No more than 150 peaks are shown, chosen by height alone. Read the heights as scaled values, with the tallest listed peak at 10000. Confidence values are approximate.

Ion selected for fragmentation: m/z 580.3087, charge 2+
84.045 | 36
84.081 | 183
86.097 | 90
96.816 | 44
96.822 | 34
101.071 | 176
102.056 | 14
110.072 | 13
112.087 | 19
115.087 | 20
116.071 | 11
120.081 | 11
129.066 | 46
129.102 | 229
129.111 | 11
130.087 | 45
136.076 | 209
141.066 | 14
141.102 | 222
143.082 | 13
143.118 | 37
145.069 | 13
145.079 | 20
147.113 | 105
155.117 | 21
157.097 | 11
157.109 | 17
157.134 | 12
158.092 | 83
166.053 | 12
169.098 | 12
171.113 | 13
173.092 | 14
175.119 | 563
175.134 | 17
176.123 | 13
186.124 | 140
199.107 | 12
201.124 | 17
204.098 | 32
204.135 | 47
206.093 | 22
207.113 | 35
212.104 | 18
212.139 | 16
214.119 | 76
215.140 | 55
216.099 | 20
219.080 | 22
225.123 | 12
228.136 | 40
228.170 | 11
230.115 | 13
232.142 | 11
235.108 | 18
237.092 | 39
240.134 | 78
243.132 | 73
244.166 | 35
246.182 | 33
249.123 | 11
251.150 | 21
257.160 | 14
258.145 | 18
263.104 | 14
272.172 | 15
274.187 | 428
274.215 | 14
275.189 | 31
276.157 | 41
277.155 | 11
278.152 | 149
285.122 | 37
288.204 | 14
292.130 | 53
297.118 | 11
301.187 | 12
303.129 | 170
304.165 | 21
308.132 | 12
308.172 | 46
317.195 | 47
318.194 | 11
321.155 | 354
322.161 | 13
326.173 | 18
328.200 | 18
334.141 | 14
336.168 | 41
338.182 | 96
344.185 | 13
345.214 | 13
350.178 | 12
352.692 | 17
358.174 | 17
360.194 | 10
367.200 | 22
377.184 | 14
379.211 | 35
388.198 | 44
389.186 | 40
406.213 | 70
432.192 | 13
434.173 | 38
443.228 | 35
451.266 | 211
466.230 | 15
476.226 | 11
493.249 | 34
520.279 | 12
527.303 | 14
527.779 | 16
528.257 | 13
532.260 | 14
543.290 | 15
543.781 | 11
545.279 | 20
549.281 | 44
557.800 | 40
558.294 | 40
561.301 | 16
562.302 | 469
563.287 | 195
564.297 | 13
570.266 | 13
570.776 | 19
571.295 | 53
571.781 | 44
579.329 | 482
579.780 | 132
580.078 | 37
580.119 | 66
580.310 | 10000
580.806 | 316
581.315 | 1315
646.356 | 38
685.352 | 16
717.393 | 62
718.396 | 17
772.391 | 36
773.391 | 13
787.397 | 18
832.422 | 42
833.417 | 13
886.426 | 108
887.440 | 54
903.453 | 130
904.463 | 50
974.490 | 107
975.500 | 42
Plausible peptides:
#1 K[Carbamidomethyl]AADATGVDVR - 80%
#2 [Carbamidomethyl]-KAADATGVDVR - 10%
Neutral mass: 1158.603 Da
Marked peaks under the best match: 112.087 Imm-R-NH3, 157.109 y1-H2O+, 158.092 y1-NH3+, 175.119 y1+, 176.123 y1+ 13C, 212.104 internal ATG-H2O, 230.115 internal ATG, 240.134 b2-NH3+, 249.123 b5-NH3++, 257.160 b2+, 258.145 internal TGV, 274.187 y2+, 275.189 y2+ 13C, 328.200 b3+, 443.228 b4+, 493.249 b10++, 527.303 y5-H2O+, 571.295 p-H2O++, 580.310 p++, 580.806 p++ 13C, 646.356 y6+, 717.393 y7+, 718.396 y7+ 13C, 832.422 y8+, 886.426 b9+, 903.453 y9+, 904.463 y9+ 13C, 974.490 y10+, 975.500 y10+ 13C

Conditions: Experimental condition: organism: Synechococcus; treatment: cyanophage infection. Proteolysis was carried out with trypsin. Note that the data were acquired on Q Exactive with HCD fragmentation.